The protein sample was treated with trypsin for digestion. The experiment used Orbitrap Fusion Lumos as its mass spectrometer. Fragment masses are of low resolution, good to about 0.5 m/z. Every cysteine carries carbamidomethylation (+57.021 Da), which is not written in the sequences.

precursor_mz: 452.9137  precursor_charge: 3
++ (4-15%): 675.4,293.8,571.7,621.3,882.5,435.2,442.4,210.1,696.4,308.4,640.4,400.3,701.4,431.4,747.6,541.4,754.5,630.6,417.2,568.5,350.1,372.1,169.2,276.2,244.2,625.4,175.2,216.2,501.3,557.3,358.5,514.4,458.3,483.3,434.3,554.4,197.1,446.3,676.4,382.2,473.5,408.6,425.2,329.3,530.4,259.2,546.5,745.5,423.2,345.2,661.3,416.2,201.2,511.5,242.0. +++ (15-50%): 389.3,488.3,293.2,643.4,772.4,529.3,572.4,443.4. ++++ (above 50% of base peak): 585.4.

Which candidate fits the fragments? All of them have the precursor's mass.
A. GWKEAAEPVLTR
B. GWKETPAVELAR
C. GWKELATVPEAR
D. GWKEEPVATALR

A; GWKEAAEPVLTR. The b and y ions that match come to 15 for A, 10 for B, 7 for C and 6 for D.

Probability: 99%
Fragment ions: 175.2 y1, 276.2 y2, 389.3 y3, 488.3 y4, 585.4 y5, 293.2 y5^2, 557.3 y10^2, 244.2 b2, 501.3 b4, 572.4 b5, 643.4 b6, 772.4 b7, 435.2 b8^2, 541.4 b10^2, 259.2 y2-NH3, 696.4 y6-H2O, 483.3 b4-H2O, 625.4 b6-H2O, 216.2 a2